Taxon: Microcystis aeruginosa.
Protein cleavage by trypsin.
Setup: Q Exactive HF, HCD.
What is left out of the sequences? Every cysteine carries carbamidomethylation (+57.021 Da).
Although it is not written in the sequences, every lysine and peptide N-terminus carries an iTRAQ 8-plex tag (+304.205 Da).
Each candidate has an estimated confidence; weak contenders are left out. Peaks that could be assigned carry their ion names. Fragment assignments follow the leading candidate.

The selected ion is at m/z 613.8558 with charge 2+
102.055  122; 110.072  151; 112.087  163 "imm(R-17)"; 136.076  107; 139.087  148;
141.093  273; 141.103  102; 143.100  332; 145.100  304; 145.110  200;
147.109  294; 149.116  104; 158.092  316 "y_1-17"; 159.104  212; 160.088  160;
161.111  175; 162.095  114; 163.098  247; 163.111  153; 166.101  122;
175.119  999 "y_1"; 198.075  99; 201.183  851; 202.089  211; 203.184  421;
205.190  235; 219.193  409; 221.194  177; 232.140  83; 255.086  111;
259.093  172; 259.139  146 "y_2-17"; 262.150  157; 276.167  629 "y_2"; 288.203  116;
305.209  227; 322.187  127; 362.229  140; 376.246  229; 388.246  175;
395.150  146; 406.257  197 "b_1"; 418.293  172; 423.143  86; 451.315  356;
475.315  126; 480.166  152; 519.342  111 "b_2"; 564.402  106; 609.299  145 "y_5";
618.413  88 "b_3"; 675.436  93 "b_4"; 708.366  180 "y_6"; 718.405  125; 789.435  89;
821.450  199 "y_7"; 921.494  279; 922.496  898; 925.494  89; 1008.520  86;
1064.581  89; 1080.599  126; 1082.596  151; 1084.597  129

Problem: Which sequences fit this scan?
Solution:
1) TIVGFQ(+0.98)TR, 99%

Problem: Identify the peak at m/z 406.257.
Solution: The signal at m/z 406.257 corresponds to b_1, namely the first residue (T), charge 1+.

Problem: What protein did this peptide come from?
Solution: Sulfate adenylyltransferase (sat, B0JW81), residues 193 to 200.